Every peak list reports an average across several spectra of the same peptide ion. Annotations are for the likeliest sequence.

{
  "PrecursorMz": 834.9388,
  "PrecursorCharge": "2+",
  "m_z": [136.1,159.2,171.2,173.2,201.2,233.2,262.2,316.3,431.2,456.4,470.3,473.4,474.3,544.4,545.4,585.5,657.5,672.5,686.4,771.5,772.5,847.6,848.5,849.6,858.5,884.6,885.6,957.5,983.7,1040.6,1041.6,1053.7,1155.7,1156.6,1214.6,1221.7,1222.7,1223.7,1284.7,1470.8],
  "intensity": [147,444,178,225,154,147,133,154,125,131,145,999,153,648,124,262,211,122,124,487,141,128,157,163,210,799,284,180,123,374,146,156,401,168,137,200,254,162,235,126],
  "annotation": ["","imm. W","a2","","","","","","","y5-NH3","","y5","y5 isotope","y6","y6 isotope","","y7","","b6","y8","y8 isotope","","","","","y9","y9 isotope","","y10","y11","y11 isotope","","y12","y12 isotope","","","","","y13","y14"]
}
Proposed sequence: VVWEDGVLNIAPGSGR (0.99)
Modified residues: none
Elemental formula: C74H117N21O23
Calculated monoisotopic mass: 1667.8631 Da
Order not shown by the fragments: P12-R16

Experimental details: The sample was taken from Zea mays. The spectra were recorded with HCD fragmentation. Expect fragment mass errors of up to 0.5 m/z.